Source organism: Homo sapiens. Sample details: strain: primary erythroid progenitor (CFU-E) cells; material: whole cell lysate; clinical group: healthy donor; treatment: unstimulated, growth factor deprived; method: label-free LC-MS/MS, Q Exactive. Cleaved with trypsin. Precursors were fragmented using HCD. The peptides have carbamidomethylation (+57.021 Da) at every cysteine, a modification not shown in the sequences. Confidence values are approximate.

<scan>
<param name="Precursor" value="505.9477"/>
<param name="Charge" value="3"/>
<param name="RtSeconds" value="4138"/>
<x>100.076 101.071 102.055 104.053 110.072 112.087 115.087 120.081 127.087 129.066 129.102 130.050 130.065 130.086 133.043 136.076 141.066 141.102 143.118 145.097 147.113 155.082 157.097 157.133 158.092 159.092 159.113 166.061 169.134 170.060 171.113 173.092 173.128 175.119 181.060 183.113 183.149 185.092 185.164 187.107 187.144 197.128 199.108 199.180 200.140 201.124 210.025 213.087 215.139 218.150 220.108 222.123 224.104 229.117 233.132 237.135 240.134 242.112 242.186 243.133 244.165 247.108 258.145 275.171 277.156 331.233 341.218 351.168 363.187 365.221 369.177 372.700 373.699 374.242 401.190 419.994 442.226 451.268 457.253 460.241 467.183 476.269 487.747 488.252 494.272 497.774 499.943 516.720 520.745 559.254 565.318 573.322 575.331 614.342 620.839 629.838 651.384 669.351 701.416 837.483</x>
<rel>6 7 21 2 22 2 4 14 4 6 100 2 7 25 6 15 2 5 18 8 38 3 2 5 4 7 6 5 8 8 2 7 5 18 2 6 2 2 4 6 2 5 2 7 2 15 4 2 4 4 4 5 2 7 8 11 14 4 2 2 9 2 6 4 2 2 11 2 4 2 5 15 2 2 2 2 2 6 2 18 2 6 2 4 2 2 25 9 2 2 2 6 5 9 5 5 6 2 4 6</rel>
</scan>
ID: EKEVESLKLPSEK (confidence 0.99)
Error: +1.4 ppm; Intensity explained: 41%; Protein: Biorientation of chromosomes in cell division protein 1-like 1 (BOD1L1, Q8NFC6); Residues: 366-378; Organism: Homo sapiens; Measured neutral mass: 1514.821 Da; Order taken from the database: E1-K2, V4-E5, S6-L7
Assignments: 147.113 -> y1, 363.187 -> y3, 460.241 -> y4, 573.322 -> y5, 701.416 -> y6, 451.268 -> y8 2+, 565.318 -> y10 2+, 629.838 -> y11 2+, 258.145 -> b2, 620.839 -> b11 2+, 129.102 -> y1-H2O, 130.086 -> y1-NH3, 173.092 -> y3-H2O 2+, 442.226 -> y4-H2O, 240.134 -> b2-H2O, 369.177 -> b3-H2O, 185.092 -> b3-H2O 2+, 102.055 -> a1, 499.943 -> precursor-H2O 3+